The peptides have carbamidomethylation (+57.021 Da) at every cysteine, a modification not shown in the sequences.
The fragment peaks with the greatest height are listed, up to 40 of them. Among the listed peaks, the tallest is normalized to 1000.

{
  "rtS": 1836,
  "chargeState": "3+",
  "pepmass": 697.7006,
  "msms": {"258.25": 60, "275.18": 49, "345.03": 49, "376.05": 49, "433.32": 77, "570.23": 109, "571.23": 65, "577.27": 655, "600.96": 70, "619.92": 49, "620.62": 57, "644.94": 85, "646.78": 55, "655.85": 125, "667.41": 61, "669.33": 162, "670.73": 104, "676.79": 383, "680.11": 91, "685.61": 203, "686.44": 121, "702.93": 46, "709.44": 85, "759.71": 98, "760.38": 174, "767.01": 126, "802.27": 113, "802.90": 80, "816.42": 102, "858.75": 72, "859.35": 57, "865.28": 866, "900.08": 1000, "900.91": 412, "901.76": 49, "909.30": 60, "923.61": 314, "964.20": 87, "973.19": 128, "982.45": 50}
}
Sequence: QYAPITENLRSDVLTDQK
Match confidence: 99%
Precursor mass error: +7.4 ppm; Share of listed intensity explained: 52%; Bond coverage: 7 of 17; Source protein: Dihydroorotase (pyrC, A0A2T5IL28); Observed mass: 2090.080 Da
Peak identities: 258.25 y2-17, 345.03 b3-18, 577.27 y15^3, 600.96 y16^3, 644.94 y11^2, 709.44 y12^2, 760.38 y13^2, 816.42 y14^2, 865.28 y15^2, 900.08 b16-18^2 or y16^2, 909.30 b16^2, 964.20 b17-18^2, 973.19 b17^2 or y17-18^2

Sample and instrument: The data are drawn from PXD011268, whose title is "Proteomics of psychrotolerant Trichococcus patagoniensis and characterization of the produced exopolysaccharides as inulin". The sample is from Trichococcus patagoniensis. Recorded for this sample: strain: DSM 18806T; material: cells; treatment: growth at 0 °C; extract: French press lysate, in-gel tryptic digest; fraction: gel slice c. Proteins were cut into peptides with trypsin. The instrument was LTQ Orbitrap, and the fragmentation method was CID. The fragment scans are low resolution (about ±0.5 m/z).